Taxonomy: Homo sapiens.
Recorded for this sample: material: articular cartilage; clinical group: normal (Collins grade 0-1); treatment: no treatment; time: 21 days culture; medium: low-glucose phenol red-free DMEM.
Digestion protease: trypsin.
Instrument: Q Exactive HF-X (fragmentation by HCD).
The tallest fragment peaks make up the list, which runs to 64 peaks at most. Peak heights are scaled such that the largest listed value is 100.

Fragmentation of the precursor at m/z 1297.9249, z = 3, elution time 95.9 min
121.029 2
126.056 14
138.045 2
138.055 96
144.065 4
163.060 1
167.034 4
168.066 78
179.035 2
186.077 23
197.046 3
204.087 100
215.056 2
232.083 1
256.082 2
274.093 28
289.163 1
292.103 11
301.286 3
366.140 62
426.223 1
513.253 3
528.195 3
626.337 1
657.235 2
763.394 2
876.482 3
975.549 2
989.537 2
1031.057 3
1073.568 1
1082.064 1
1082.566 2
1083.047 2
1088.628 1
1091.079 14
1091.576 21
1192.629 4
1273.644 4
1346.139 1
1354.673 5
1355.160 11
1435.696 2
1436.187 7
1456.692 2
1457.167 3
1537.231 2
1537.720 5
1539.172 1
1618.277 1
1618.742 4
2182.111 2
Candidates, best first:
#1 NSFN[Glycan:HexNAc4Hex5NeuAc1]ISNLLVLHLSHNR (fairly high)
Mods: an N-glycan of composition HexNAc4Hex5NeuAc1 on N4
Elemental formula: C160H259N33O78
Calculated mass: 3890.7315 Da
Precursor error: +5.5 ppm
Explained intensity: 86%
Organism: Homo sapiens
Precursor neutral mass: 3890.753 Da
Order not shown by the fragments: N1-L8, N16-R17
Peak labels: 204.09 ox HexNAc; 138.06 ox HexNAc fragment; 168.07 ox HexNAc-2H2O; 366.14 ox HexHexNAc; 274.09 ox NeuAc-H2O; 186.08 ox HexNAc-H2O; 1091.58 Y1²⁺ M+1; 1091.08 Y1²⁺; 292.10 ox NeuAc; 1436.19 Y5²⁺ M+1; 1354.67 Y4²⁺; 1273.64 Y3²⁺; 144.07 ox HexNAc fragment; 1192.63 Y2²⁺; 876.48 y(7); 528.20 ox Hex2HexNAc; 513.25 y(4); 1435.70 Y5²⁺; 763.39 y(6); 989.54 Y0²⁺; 657.24 ox HexHexNAcNeuAc; 975.55 y(8); 626.34 y(5); 1088.63 y(9); 289.16 y(2); 426.22 y(3)